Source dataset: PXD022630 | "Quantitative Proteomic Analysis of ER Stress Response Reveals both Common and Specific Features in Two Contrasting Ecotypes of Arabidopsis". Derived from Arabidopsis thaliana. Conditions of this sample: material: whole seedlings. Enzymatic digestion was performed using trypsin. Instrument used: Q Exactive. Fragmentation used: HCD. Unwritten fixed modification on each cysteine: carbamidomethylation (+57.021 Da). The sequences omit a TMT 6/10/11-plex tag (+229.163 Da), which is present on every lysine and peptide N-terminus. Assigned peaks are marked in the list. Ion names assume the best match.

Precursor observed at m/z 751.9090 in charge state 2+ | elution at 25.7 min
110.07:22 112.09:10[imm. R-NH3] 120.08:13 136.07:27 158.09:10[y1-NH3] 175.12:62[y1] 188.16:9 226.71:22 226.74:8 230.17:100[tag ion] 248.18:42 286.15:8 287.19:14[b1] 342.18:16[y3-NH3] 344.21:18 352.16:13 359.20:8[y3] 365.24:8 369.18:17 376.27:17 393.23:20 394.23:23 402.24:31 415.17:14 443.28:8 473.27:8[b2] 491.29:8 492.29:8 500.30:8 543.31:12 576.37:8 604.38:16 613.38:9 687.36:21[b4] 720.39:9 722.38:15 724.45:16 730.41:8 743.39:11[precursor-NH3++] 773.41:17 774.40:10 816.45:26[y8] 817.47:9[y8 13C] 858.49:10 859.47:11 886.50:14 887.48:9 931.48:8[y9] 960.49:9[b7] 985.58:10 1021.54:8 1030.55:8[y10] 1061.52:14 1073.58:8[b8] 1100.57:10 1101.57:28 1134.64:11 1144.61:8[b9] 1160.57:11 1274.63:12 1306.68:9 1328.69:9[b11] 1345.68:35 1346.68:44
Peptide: GWVDATTLAPSR
Confidence: 99%
Other contenders: none in contention
Formula: C64[13C]4H108N17[15N]O20
Monoisotopic mass: 1501.8092 Da
Intensity explained: 33%
Bonds covered: 8 of 11
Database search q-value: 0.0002